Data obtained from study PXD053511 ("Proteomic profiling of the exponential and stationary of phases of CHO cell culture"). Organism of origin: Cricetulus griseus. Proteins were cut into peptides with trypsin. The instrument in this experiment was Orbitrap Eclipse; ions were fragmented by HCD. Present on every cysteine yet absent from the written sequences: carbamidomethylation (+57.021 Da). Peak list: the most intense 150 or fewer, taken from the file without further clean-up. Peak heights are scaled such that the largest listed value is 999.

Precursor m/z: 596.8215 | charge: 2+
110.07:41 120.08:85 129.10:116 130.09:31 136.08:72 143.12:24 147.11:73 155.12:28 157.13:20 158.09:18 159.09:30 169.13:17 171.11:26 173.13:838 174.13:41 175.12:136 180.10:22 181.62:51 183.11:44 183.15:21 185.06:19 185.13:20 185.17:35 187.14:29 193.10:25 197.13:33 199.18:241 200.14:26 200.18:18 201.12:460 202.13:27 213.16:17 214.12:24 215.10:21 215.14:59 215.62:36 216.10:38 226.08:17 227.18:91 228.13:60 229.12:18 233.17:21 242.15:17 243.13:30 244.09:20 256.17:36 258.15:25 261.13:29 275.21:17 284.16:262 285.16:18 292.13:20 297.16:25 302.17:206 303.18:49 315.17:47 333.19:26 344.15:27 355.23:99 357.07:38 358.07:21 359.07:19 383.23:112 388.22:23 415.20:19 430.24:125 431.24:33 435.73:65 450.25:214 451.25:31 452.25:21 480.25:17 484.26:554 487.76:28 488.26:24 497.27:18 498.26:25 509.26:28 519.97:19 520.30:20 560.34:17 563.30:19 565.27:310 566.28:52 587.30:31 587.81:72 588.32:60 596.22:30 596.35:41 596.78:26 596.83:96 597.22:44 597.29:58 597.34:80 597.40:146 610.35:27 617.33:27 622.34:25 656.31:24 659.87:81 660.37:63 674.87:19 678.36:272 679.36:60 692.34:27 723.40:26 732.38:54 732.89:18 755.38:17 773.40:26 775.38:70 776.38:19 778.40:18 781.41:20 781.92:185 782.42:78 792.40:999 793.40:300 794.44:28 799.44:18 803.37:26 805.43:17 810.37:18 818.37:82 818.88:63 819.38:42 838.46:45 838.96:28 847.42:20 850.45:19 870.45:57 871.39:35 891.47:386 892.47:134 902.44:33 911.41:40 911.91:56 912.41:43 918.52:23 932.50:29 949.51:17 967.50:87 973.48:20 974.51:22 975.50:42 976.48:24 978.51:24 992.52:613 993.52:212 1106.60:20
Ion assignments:
y1 175.12
y3 450.25
y4 565.27
y5 678.36
y6 792.40
y7 891.47
y8 992.52
b2 201.12
b3 302.17
y1-NH3 158.09
y6-NH3 775.38
y8-H2O 974.51
y8-NH3 975.50
y8-H2O++ 487.76
b2-H2O 183.11
b3-H2O 284.16
b4-H2O 383.23
b5-H2O 497.27
b5-NH3 498.26
b6-H2O 610.35
a2 173.13
p-H2O++ 587.81
int. LT-CO 187.14
int. LT-H2O 197.13
int. NL-CO 200.14
int. VN 214.12
int. LT 215.14
int. NL 228.13
int. LD 229.12
int. TVN-H2O 297.16
int. TVN 315.17
imm F 120.08
a2 iso1 174.13
b2 iso1 202.13
b3-H2O iso1 285.16
b3 iso1 303.18
y3 iso1 451.25
y8-H2O++ iso1 488.26
y4 iso1 566.28
p-H2O++ iso1 588.32
y5 iso1 679.36
y6-NH3 iso1 776.38
y6 iso1 793.40
y7 iso1 892.47
y8 iso1 993.52
Ranked matches:
* SLTVNLDFQR (confidence 0.99)
Modified residues: none | Monoisotopic mass: 1191.6248 Da | Matched intensity: 58% | Bonds covered: 7 of 9 | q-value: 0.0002